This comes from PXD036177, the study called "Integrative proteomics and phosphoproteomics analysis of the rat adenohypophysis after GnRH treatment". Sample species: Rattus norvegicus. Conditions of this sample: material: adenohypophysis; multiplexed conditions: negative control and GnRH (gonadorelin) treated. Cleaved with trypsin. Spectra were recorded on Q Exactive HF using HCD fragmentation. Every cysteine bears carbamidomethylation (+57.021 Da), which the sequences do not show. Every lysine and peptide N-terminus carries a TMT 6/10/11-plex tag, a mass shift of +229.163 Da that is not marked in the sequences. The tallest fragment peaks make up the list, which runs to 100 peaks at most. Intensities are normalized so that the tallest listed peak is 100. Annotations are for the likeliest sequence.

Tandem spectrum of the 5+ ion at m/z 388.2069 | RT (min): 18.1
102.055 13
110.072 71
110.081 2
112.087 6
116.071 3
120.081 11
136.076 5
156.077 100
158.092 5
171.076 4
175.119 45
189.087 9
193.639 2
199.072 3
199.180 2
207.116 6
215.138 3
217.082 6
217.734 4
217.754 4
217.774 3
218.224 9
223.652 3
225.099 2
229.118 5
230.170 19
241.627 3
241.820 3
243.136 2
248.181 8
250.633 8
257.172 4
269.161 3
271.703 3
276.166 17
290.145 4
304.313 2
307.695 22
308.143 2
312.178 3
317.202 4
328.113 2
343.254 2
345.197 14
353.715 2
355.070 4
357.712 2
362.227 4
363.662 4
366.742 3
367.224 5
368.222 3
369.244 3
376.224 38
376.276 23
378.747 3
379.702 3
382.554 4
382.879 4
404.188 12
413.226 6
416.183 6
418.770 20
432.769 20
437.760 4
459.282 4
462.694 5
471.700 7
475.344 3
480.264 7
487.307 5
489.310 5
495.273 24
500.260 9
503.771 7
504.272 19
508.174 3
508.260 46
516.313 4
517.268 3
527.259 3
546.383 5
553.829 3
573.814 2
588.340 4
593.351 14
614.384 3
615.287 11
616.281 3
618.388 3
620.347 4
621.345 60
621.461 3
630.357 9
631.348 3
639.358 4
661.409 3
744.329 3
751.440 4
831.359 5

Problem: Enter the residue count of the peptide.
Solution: Number of residues: 14.

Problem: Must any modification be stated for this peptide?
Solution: None to report.

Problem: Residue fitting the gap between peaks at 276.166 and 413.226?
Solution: The gap equals 137.060 and corresponds to histidine (H), which has a residue mass of 137.059.

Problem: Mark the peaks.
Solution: {"110.072": "Imm-H", "175.119": "y1", "376.224": "b4^2", "307.695": "b3^2", "432.769": "b5^2", "230.170": "whole tag", "276.166": "y2", "102.055": "Imm-E", "615.287": "y5", "500.260": "y4", "250.633": "y4^2", "471.700": "y8-H2O^2", "413.226": "y3", "112.087": "Imm-R-NH3", "207.116": "y3^2", "416.183": "y7^2", "158.092": "y1-NH3", "367.224": "b4-H2O^2", "489.310": "b6^2", "831.359": "y7", "363.662": "y6-H2O^2", "751.440": "b4", "588.340": "b8-H2O^2", "614.384": "b3", "553.829": "b7^2", "744.329": "y6", "241.627": "y4-H2O^2", "343.254": "b1", "308.143": "y5^2"}

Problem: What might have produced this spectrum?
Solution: LRDHLLESEDSHTR 0.99

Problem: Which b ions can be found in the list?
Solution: b1, b3, b4, b5, b6 and b7.

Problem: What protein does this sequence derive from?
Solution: Thyroid hormone receptor interactor 11 (Trip11, A0A8I5ZKA2), residues 1544 to 1557; it is shared, with other genes numbering 1.

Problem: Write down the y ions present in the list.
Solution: y1, y2, y3, y4, y5, y6 and y7.